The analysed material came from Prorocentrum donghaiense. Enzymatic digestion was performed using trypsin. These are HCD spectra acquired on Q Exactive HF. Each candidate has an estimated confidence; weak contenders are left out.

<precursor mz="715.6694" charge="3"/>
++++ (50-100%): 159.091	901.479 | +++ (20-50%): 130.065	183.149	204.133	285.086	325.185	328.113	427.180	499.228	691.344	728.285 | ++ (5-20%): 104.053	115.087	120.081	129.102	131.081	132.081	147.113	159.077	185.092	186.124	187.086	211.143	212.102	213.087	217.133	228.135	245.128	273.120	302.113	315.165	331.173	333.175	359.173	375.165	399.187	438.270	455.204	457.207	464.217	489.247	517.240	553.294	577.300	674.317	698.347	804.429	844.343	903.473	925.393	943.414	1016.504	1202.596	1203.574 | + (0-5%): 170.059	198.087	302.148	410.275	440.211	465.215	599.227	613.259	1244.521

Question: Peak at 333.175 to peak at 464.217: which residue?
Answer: The separation is 131.042, consistent with methionine (M) at residue mass 131.040.

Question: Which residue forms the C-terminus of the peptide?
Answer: Lysine, symbol K.

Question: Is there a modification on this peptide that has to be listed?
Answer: None to report.

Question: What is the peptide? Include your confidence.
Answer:
1) GTGGPFPDDVWDPLNLMEGK: 99%

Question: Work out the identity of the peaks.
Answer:
  147.113 y1 +K
  204.133 y2 +G
  333.175 y3 +E
  464.217 y4 +M
  577.300 y5 +L
  691.344 y6 +N
  804.429 y7 +L
  901.479 y8 +P
  1016.504 y9 +D
  1202.596 y10 +W
  159.077 b2 +GT
  273.120 b4 +GG
  517.240 b6 +PF
  844.343 b9 +PDD
  943.414 b10 +V
  1244.521 b12 +WD
  129.102 y1-H2O
  186.124 y2-H2O
  315.165 y3-H2O
  674.317 y6-NH3
  198.087 b3-H2O
  499.228 b6-H2O
  925.393 b10-H2O
  131.081 a2
  489.247 a6
  183.149 internal-PL-CO
  185.092 internal-PD-CO
  211.143 internal-PL
  212.102 internal-GGP
  213.087 internal-PD
  217.133 internal-PF-CO
  228.135 internal-LN
  245.128 internal-PF
  302.113 internal-WD
  302.148 internal-GPF
  325.185 internal-PLN
  328.113 internal-PDD
  359.173 internal-NLM
  427.180 internal-PDDV
  438.270 internal-PLNL
  440.211 internal-DPLN
  457.207 internal-PFPD
  613.259 internal-PDDVW
  728.285 internal-PDDVWD
  104.053 imm(M)
  120.081 imm(F)
  159.091 imm(W)